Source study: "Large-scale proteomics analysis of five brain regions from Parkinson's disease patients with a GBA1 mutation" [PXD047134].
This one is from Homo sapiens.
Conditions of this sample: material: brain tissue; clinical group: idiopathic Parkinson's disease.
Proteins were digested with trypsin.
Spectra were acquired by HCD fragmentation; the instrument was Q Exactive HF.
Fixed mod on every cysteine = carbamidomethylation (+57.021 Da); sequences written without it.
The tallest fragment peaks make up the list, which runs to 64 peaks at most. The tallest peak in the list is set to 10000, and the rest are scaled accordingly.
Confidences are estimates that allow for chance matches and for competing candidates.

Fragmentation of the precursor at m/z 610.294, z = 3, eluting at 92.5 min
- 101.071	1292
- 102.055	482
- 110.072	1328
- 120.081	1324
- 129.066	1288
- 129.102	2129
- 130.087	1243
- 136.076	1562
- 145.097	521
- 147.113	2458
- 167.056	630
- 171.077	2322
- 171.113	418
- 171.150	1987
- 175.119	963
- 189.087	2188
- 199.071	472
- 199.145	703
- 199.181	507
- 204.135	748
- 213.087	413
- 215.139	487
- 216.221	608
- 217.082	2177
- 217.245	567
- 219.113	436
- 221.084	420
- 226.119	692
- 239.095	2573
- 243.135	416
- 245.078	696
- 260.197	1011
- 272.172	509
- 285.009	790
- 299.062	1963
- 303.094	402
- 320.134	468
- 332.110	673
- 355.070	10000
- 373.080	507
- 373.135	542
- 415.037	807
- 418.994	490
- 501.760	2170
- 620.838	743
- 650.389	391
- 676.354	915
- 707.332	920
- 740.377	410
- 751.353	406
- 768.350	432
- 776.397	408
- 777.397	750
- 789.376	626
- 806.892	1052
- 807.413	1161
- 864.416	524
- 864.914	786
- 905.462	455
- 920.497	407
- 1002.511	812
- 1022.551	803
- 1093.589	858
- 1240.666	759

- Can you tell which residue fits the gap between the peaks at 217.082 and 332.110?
  The spacing of 115.028 matches aspartate (D), whose residue mass is 115.027.

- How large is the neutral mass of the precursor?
  1827.860 Da [(m/z − 1.00728) × 3].

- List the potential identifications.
  TDDEQFADEKNYLIK
Conf.: confident
Alternatives: n/a

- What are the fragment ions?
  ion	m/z
immonium Q	101.071
immonium E	102.055
immonium F	120.081
y1-H2O	129.102
y1-NH3	130.087
immonium Y	136.076
y1	147.113
a2	189.087
b2-H2O	199.071
b2	217.082
y2	260.197
b3	332.110
DEQ internal	373.135
y10++	620.838
y5	650.389
y11-NH3++	676.354
y12-H2O++	740.377
y13++	806.892
y14++	864.416
y14++ iso1	864.914
y8	1022.551
y9	1093.589
y10	1240.666

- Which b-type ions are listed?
  b2 and b3.

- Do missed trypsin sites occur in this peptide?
  Cleavage did not occur after K10; the total is 1.

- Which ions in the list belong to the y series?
  y1, y2, y5, y8, y9, y10, y13 and y14.

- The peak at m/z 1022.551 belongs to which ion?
  The ion y8 accounts for m/z 1022.551: the last 8 residues (DEKNYLIK), charge 1+.